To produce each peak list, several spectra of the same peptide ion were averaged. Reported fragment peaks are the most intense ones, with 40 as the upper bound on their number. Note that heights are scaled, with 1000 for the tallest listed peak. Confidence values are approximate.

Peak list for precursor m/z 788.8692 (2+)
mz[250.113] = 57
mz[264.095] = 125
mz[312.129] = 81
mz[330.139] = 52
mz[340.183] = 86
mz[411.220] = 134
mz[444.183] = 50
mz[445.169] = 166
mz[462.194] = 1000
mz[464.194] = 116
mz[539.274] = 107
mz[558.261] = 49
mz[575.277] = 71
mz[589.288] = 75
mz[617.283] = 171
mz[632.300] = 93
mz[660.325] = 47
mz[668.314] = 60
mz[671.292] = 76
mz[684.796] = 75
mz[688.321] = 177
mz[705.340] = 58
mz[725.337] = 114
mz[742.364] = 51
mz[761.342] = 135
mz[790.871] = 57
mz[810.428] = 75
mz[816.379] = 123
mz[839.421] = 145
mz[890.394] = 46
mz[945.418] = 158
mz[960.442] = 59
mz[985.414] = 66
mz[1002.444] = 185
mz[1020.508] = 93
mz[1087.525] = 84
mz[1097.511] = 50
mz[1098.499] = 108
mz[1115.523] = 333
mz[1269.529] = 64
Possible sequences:
#1 NYPELAQEGLPTMN [99%]
Calculated monoisotopic mass: 1575.7239 Da
Matched intensity: 82%
Cleavages seen: 7 of 13
Peaks accounted for:
m/z 250.113: a(2)
m/z 264.095: y(2)
m/z 312.129: int PTM-H2O
m/z 330.139: int PTM
m/z 340.183: int PEL
m/z 411.220: int PELA
m/z 444.183: y(4)-H2O
m/z 445.169: y(4)-NH3
m/z 462.194: y(4)
m/z 539.274: int PELAQ
m/z 558.261: y(5)-NH3
m/z 575.277: y(5)
m/z 589.288: a(5)
m/z 617.283: b(5)
m/z 632.300: y(6)
m/z 660.325: a(6)
m/z 668.314: int PELAQE
m/z 671.292: b(6)-NH3
m/z 688.321: b(6)
m/z 761.342: y(7)
m/z 816.379: b(7)
m/z 945.418: b(8)
m/z 960.442: y(9)
m/z 985.414: b(9)-NH3
m/z 1002.444: b(9)
m/z 1087.525: a(10)
m/z 1097.511: b(10)-H2O
m/z 1098.499: b(10)-NH3
m/z 1115.523: b(10)

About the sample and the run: Sampled organism(s): Zea mays. Frag. method: CID.